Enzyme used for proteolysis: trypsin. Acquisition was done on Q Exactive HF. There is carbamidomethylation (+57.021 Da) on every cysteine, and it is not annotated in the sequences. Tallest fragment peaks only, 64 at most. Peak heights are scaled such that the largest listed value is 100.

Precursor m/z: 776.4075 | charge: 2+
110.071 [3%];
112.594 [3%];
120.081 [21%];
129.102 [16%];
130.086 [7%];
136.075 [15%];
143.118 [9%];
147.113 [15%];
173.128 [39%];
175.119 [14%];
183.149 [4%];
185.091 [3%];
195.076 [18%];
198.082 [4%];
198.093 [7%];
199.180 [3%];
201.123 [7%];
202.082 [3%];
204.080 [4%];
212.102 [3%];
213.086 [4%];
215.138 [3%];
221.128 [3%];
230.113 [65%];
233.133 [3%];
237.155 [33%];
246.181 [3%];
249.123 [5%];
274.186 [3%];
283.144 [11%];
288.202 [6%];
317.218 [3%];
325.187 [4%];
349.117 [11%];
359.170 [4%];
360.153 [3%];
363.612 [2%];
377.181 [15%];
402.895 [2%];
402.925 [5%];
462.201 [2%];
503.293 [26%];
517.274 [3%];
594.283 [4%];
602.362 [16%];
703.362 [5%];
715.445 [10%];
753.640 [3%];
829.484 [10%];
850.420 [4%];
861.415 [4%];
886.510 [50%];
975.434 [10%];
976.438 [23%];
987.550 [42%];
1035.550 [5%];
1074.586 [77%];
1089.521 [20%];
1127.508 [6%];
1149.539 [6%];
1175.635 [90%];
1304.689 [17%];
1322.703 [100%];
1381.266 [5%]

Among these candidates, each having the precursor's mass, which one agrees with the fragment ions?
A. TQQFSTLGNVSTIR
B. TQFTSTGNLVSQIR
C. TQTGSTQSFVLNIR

Option B: TQFTSTGNLVSQIR. Totals of matched b and y ions: 4 for A, 13 for B and 4 for C.

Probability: 0.99
Fragment matches:
175.119 y1
288.202 y2
503.293 y4
602.362 y5
715.445 y6
829.484 y7
886.510 y8
987.550 y9
1074.586 y10
1175.635 y11
1322.703 y12
230.113 b2
377.181 b3
1304.689 y12-18
212.102 b2-18
213.086 b2-17
359.170 b3-18
360.153 b3-17
221.128 internal-FT-28
249.123 internal-FT
120.081 F immonium
Likely also present: SNM(+15.99)IIDLDDNEVR [z=2] - b2 202.082, y2 274.186, b3 349.117, b4 462.201, y4 517.274, y8 975.434